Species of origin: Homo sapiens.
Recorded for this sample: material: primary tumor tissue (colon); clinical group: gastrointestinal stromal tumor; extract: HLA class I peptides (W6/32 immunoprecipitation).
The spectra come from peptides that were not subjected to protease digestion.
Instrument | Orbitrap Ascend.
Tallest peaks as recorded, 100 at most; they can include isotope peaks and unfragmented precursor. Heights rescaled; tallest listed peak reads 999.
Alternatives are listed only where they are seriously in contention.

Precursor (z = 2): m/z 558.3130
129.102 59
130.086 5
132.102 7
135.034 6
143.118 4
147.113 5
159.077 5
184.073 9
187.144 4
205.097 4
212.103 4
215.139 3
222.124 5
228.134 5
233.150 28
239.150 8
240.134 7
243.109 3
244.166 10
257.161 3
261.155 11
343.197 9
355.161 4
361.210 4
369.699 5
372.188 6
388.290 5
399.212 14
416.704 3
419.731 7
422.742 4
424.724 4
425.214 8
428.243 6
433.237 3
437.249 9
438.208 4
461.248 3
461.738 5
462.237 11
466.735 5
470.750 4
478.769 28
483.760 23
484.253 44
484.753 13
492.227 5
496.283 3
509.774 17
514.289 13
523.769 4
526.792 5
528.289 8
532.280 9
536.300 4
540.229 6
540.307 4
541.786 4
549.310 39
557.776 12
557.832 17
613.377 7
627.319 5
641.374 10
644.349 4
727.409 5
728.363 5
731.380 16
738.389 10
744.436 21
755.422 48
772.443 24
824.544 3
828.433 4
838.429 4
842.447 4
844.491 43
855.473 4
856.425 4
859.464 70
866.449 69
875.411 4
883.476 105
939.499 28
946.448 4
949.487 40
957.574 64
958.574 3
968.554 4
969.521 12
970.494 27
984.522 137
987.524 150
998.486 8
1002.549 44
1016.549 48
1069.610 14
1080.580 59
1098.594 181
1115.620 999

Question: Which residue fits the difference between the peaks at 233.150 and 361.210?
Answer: It works out to 128.060, which fits glutamine (Q) (residue mass 128.059).

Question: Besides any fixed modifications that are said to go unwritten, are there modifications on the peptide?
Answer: None.

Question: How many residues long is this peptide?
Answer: 9 residues long.

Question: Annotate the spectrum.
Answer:
132.102: y_1
233.150: y_2
361.210: y_3
744.436: y_6
859.464: y_7
987.524: y_8
257.161: b_2
372.188: b_3
528.289: b_4
641.374: b_5
755.422: b_6
883.476: b_7
984.522: b_8
215.139: y_2-H2O
343.197: y_3-H2O
727.409: y_6-NH3
969.521: y_8-H2O
970.494: y_8-NH3
239.150: b_2-H2O
240.134: b_2-NH3
355.161: b_3-NH3
738.389: b_6-NH3
369.699: b_6-NH3^2
866.449: b_7-NH3
433.237: b_7-H2O^2
483.760: b_8-H2O^2
484.253: b_8-NH3^2
613.377: a_5
549.310: precursor-H2O^2
1115.620: precursor
484.753: b_8-NH3^2 13C

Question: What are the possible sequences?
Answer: KQDRLNQTL 0.99

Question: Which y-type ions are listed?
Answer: y1, y2, y3, y6, y7 and y8.

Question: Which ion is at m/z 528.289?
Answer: That peak, m/z 528.289, is b_4: the first 4 residues (KQDR), charge 1+.

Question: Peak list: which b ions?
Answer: b2, b3, b4, b5, b6, b7 and b8.

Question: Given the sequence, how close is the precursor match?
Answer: Against the calculated m/z of 558.3120, the error is +1.8 ppm.